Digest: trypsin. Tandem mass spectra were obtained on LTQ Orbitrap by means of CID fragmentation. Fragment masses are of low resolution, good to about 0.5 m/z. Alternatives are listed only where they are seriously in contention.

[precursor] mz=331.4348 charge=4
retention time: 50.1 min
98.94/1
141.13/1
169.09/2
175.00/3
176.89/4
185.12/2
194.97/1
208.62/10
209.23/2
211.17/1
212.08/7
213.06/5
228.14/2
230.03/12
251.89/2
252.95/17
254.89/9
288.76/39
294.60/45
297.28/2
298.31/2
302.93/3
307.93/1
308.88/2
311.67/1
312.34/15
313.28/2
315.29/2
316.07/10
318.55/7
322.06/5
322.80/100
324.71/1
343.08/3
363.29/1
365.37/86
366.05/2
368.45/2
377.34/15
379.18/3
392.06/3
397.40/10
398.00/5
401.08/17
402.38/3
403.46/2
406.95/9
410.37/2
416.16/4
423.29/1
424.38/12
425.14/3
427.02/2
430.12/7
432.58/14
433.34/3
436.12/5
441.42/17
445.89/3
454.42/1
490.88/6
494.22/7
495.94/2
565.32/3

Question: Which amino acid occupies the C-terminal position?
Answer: Lysine (K).

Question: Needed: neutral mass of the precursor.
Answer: Multiplying (m/z − 1.00728) by 4 gives a neutral mass of 1321.710 Da.

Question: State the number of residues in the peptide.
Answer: The peptide has 11 residues.

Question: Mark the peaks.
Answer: y3 +LRK 416.16; y3++ 208.62; y5++ +AE 308.88; y6++ +H 377.34; y7++ +Q 441.42; y7+++ 294.60; y8++ +V 490.88; y9+++ +I 365.37; b2 +DN 230.03; b3 +I 343.08; b2-H2O 212.08

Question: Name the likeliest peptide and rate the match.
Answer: DNIVQHAELRK
Estimated confidence: confident

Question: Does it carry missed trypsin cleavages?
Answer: 1, located after R10.

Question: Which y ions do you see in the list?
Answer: y3, y5, y6, y7, y8 and y9.

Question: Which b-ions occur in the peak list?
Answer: b2 and b3.

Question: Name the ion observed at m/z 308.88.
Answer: m/z 308.88 is assigned as y5++, that is, the last 5 residues (AELRK), charge 2+.